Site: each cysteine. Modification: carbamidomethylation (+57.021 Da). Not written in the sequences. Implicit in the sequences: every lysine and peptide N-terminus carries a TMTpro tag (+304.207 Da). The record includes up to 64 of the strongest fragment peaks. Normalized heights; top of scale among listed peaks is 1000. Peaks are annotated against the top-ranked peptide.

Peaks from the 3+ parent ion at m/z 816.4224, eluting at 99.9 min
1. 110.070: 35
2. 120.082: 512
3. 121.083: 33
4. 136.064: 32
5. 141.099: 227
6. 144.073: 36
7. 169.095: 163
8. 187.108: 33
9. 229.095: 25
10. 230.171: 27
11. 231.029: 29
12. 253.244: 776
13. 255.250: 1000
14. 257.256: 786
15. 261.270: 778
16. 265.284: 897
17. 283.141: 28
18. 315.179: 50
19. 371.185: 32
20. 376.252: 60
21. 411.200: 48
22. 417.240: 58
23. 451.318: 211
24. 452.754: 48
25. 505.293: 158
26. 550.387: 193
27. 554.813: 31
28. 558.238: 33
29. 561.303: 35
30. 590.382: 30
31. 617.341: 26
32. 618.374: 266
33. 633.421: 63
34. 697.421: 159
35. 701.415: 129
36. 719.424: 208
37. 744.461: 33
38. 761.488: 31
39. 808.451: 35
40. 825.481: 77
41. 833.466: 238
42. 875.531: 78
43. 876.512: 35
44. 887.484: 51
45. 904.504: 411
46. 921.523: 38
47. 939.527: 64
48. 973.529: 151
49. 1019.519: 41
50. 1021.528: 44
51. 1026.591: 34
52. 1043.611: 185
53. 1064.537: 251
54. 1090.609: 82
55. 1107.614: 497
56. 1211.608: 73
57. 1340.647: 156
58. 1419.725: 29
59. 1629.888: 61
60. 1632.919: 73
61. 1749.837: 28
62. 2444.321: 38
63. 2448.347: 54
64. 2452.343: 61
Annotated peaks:
120.082  Imm-F
1107.614  y7
904.504  b6
618.374  b3
1064.537  b7
833.466  b5
451.318  y1
719.424  b4
550.387  y2
1043.611  y7-CH4SO
697.421  y3
505.293  b2
1340.647  b9
701.415  b4-H2O
875.531  y5-CH4SO
825.481  y4
1211.608  b8
939.527  y5
633.421  y3-CH4SO
376.252  b1
887.484  b6-NH3
411.200  int(PANQ)
876.512  a6
808.451  y4-NH3
761.488  y4-CH4SO
590.382  a3
283.141  int(PAN)
Assignment: AEITNACFEPANQM(+15.99)VK 0.99
Modified residues: oxidation on M14
Molecular formula: C93[13C]14H173N23[15N]4O33S2
Monoisotopic mass: 2446.2482 Da
Mass error: -1.1 ppm
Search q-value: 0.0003
Peptide ends: one end was not made by the enzyme

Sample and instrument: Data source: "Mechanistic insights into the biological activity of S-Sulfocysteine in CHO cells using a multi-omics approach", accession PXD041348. Sample species: Cricetulus griseus. Recorded for this sample: run type: fraction series; strain: CHO-K1 GS; material: cells; extract: tryptic peptides, high pH reversed-phase fraction; fraction: fraction 3. Protein cleavage by trypsin. The instrument used was timsTOF Pro.